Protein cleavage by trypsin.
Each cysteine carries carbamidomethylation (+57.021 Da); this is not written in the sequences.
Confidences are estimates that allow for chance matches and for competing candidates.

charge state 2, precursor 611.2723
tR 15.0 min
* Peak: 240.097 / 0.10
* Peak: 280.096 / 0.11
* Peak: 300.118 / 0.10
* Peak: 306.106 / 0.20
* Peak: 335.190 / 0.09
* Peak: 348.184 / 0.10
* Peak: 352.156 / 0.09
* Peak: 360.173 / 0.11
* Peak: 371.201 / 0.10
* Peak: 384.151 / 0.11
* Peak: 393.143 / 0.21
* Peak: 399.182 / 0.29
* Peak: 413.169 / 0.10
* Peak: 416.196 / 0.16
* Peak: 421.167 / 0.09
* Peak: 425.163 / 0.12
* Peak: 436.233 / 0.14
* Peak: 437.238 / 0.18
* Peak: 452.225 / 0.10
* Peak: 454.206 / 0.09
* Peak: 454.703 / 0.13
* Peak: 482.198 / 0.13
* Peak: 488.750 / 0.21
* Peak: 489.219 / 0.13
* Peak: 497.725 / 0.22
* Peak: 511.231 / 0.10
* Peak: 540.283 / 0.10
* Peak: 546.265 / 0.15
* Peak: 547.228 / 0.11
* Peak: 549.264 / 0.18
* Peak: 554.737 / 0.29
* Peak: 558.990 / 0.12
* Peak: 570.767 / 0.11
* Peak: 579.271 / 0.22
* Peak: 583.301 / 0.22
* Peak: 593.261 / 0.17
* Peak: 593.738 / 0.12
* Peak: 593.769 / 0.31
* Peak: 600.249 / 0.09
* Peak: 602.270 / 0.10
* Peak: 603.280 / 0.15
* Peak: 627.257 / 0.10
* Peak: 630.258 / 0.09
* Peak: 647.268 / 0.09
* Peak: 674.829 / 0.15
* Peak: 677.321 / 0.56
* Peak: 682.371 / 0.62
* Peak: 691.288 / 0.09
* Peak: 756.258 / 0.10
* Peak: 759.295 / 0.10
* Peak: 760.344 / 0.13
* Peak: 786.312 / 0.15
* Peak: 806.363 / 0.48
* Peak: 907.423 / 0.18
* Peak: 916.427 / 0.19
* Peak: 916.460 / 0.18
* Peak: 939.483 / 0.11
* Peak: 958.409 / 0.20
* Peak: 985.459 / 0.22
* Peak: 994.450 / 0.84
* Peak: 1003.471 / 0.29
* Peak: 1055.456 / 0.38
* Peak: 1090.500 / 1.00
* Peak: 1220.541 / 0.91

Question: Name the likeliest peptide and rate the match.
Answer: MSSSM[Oxidation]VFTTSK
Match probability: 0.99
Runners-up: none

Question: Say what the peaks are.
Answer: 1090.500 is y10 | 682.371 is y6 | 1003.471 is y9 | 579.271 is precursor-64^2 | 985.459 is y9-18 | 583.301 is y5 | 393.143 is b4 | 306.106 is b3 | 916.460 is y8 | 786.312 is b7 | 436.233 is y4 | 602.270 is precursor-18^2 | 335.190 is y3

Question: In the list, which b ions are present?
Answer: b3, b4 and b7.